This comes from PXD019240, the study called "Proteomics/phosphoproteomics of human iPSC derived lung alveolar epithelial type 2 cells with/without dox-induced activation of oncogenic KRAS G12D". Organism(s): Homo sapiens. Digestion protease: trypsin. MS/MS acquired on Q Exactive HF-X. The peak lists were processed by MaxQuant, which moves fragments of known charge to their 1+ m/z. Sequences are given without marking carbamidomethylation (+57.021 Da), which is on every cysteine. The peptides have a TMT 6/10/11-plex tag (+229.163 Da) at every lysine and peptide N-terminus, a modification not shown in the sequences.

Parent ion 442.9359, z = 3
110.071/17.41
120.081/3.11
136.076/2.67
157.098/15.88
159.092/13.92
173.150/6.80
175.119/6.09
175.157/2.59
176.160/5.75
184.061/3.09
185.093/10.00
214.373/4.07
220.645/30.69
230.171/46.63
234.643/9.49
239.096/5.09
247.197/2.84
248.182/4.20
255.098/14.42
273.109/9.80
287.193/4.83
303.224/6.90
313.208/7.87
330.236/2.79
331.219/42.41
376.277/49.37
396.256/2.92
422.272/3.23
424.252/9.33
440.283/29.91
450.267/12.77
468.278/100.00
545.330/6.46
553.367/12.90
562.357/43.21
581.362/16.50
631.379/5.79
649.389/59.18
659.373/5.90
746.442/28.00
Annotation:
ion	m/z
y1	376.277
y2	562.357
y3	649.389
y4	746.442
b1	331.219
b2	468.278
b2^2	234.643
b3	581.362
y2-NH3	545.330
y3-H2O	631.379
b2-H2O	450.267
a1	303.224
a2	440.283
a3	553.367
internal PS-CO	157.098
internal PS	185.093
immonium H	110.071
immonium W	159.092
tag ion	230.171
Best match: THLPSWK
Estimated confidence: secure, 99%
Also possible: none found
Modifications: only the fixed ones
Molecular formula: C57[13C]8H101N13[15N]2O14
Precursor error: -0.2 ppm
Cleavages seen: 6 of 6
Protein: Zinc finger protein 22 (ZNF22, P17026)
Position in protein: 206-212
Protein's organism: Homo sapiens
Observed mass: 1325.786 Da